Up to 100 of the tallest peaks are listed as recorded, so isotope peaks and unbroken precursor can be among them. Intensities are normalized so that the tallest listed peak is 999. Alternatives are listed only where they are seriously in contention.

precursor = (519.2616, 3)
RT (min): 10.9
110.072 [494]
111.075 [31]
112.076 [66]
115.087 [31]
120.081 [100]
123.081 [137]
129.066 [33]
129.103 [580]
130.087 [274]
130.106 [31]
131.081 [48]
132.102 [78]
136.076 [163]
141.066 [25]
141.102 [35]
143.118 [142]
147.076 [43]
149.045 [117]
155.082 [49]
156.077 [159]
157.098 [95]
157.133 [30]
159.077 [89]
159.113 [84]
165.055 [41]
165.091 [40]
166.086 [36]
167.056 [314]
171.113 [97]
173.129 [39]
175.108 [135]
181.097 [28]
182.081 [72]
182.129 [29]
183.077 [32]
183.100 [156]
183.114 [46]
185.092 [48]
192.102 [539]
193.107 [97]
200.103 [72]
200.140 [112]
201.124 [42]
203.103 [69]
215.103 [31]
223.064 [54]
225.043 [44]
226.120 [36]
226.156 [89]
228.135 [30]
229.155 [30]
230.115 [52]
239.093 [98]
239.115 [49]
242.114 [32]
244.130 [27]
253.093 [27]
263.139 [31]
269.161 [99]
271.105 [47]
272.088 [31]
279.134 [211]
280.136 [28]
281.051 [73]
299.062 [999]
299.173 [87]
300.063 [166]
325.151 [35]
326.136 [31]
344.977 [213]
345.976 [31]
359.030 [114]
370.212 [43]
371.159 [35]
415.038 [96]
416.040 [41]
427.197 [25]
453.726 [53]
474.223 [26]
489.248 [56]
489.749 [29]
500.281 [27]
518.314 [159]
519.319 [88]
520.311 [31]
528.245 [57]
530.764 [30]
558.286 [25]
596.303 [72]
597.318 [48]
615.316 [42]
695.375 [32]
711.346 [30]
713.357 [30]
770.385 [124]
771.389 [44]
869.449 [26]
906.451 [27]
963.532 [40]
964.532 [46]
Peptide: VAQVDSSVGGKTGVDH 99%
Mods: none | Explained intensity: 15% | Bonds covered: 9 of 15 | Source protein: 3-dehydroquinate synthase (aroB, A0A0K2G9M9) | Location: 136-151 | Taxon: Nitrospira moscoviensis | Precursor neutral mass: 1554.763 Da | Cleavage: one end was not made by the enzyme
Fragment annotation:
110.072  immonium H
111.075  immonium H M+1
143.118  a(2)
156.077  y(1)
171.113  b(2)
253.093  y(2)-H2O
271.105  y(2)
299.173  b(3)
427.197  y(4)
528.245  y(5)
713.357  y(7)
770.385  y(8)
771.389  y(8) M+1
869.449  y(9)

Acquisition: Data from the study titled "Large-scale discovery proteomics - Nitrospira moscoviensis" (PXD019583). Species sampled: Nitrospira moscoviensis. Sample conditions: strain: M-1; genome: NZ_CP011801.1; material: cells; medium: NOB mineral salts medium with nitrite; setting: membrane bioreactor, steady state; extract: membrane protein fraction (DDM solubilised). Protein cleavage by chymotrypsin. MS instrument: Q Exactive.